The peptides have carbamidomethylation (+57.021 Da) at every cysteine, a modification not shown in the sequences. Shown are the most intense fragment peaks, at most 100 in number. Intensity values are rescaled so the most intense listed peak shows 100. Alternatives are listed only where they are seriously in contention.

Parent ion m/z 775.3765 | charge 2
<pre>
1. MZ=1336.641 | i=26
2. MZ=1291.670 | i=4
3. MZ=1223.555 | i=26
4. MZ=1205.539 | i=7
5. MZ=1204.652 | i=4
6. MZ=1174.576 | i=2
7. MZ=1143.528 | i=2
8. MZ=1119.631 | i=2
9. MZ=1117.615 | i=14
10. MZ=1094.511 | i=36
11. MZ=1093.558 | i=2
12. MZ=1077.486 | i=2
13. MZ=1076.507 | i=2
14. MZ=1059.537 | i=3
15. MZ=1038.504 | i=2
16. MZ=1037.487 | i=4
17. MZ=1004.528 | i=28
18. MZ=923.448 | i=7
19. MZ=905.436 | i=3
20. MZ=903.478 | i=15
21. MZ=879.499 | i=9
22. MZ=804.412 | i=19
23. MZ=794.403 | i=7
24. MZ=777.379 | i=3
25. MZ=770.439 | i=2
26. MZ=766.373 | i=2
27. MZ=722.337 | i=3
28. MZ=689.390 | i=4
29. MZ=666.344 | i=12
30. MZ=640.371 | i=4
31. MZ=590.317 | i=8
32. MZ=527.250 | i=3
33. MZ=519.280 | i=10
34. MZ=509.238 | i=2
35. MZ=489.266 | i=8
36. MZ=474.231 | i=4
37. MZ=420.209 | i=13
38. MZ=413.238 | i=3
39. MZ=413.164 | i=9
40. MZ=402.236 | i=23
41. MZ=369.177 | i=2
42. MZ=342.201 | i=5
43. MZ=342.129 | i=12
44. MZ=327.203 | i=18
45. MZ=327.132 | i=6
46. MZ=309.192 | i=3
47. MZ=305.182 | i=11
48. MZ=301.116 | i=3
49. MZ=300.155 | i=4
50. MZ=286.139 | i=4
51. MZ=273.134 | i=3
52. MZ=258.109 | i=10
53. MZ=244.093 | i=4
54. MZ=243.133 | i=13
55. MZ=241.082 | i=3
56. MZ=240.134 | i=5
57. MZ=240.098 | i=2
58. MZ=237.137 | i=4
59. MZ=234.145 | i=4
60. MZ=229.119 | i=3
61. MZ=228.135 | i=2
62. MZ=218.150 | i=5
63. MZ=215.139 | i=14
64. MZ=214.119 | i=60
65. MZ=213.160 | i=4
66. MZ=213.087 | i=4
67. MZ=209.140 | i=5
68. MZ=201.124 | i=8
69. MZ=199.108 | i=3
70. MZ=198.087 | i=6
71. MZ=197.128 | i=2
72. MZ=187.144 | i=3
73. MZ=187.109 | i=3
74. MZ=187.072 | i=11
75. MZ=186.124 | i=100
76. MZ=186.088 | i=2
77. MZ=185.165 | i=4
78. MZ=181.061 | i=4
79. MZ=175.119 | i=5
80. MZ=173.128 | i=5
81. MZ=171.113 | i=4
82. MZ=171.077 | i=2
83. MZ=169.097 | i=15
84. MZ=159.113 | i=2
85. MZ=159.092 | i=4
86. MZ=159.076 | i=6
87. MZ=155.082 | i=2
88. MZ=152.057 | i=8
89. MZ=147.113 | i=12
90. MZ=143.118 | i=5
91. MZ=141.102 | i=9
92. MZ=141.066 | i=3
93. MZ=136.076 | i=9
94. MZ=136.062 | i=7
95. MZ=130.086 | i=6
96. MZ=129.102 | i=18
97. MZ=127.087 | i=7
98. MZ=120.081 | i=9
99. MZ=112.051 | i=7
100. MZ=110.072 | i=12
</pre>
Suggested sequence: NVLEGNEQFVDSAK
Posterior probability: 99%
Could also be: none
Mods: none
Share of listed intensity explained: 58%
Cleavages seen: 12 of 13
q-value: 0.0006
Precursor neutral mass: 1548.738 Da
Residues whose order the peaks leave open: N1-V2
Peak annotations:
ion	m/z
immonium F	120.081
y1-H2O+	129.102
y1-NH3+	130.086
int. SA-H2O	141.066
y1+	147.113
int. SA	159.076
int. VL-CO	185.165
a2+	186.124
int. EG	187.072
y2-NH3+	201.124
int. VL	213.160
b2+	214.119
int. LE-CO	215.139
y2+	218.150
int. EQ-H2O	240.098
int. LE	243.133
int. NE	244.093
int. EQ	258.109
int. LEG	300.155
int. EGN	301.116
y3+	305.182
b3-H2O+	309.192
b3+	327.203
int. VLE	342.201
y4+	420.209
y5+	519.280
y6+	666.344
precursor-H2O++	766.373
y7-NH3+	777.379
y7+	794.403
y8-H2O+	905.436
y8+	923.448
y9+	1037.487
y10-H2O+	1076.507
y10-NH3+	1077.486
y10+	1094.511
y11-H2O+	1205.539
y11+	1223.555
y12+	1336.641

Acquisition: The sample was taken from Mus musculus. Conditions of this sample: strain: NOD; material: pancreatic islets. The proteins had been digested by trypsin. Spectra were acquired on timsTOF. These are deconvoluted peaks, so an ion of higher charge, the precursor included, can appear at its 1+ m/z.